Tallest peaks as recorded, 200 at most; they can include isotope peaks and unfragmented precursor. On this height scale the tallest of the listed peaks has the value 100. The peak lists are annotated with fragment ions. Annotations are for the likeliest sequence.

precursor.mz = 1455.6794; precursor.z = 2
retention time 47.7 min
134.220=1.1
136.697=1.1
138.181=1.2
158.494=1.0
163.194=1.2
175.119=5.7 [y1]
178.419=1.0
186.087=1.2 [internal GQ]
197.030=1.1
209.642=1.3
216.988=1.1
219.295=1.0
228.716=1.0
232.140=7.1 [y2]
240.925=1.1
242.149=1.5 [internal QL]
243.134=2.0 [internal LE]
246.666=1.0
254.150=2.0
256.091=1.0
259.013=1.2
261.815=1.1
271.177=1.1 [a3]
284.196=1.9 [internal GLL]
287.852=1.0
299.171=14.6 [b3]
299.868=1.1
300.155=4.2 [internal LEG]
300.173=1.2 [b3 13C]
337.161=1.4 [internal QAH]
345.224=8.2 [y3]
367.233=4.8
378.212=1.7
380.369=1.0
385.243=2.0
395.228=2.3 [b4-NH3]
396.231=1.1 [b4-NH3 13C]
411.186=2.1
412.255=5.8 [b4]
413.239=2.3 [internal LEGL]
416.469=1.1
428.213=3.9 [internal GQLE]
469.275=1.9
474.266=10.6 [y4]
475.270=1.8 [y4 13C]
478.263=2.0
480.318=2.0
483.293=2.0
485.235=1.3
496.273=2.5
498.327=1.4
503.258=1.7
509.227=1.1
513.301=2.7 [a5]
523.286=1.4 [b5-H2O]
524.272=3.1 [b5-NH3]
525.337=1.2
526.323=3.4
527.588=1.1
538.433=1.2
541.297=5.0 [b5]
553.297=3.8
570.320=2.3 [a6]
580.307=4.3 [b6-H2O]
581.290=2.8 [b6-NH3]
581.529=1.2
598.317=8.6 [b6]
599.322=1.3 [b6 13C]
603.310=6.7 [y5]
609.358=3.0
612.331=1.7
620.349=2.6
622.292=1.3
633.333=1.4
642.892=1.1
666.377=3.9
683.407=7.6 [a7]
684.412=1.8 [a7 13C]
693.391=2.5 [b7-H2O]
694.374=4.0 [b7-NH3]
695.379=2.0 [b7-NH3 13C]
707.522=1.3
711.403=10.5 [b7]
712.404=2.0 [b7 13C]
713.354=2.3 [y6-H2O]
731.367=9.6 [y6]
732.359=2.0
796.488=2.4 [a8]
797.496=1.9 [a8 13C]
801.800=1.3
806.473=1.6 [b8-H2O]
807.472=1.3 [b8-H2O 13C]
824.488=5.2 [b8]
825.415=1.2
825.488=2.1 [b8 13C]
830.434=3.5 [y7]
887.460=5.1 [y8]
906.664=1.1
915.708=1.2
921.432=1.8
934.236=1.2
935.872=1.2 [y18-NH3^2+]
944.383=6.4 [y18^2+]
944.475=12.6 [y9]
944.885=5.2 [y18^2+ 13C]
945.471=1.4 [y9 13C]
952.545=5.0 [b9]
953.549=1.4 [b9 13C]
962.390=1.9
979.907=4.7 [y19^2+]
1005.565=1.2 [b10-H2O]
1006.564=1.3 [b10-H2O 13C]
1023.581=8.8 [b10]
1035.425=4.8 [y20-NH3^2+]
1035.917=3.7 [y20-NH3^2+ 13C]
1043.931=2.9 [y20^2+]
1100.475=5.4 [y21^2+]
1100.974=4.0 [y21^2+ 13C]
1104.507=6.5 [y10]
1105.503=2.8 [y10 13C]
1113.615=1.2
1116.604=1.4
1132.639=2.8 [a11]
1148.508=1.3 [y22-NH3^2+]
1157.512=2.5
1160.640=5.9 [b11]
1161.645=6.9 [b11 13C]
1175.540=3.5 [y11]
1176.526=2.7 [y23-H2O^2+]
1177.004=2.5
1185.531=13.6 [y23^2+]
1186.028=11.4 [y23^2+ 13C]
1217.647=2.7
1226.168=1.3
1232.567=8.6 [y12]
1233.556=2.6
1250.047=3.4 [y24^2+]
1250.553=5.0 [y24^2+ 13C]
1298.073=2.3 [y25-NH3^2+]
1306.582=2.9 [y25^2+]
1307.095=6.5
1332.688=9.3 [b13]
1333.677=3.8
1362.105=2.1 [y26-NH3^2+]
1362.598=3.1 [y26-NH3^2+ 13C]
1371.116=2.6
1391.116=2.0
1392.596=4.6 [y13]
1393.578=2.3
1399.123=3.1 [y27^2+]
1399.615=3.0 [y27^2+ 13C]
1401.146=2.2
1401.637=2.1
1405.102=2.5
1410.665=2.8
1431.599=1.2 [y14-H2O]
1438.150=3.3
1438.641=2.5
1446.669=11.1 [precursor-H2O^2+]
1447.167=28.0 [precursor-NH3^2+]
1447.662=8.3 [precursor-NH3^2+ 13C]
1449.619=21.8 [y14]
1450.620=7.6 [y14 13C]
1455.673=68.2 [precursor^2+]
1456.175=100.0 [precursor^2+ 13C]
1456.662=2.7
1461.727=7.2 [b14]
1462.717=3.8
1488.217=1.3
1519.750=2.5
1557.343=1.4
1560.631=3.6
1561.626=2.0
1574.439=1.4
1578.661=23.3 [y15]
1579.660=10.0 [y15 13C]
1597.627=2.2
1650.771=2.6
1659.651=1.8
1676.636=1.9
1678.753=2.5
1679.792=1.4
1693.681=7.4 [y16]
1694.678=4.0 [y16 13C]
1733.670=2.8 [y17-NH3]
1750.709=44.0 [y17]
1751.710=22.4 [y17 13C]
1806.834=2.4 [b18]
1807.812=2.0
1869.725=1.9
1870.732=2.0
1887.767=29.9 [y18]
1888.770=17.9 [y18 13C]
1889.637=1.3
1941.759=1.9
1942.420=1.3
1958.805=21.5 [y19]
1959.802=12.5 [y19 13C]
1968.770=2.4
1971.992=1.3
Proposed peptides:
  LGQLEGLLQAHGDEGC[Carbamidomethyl]GAC[Carbamidomethyl]GGVQEELGR | 0.99
Elemental formula: C118H192N38O44S2
Calculated mass: 2909.3396 Da
Bonds covered: 26 of 27
Source protein: EMILIN-1 (EMILIN1, Q9Y6C2)
Protein positions: 567-594
Observed mass: 2909.344 Da
Residues whose order the peaks leave open: G2-Q3

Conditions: Material from Homo sapiens was analysed. Sample details: clinical group: histologically normal; time: fetal; material: testis; extract: basic reversed-phase peptide fractionation; method: basic reversed-phase fractionation, LTQ Orbitrap Elite; fraction: 07. The protease here was trypsin. Fragmentation = HCD.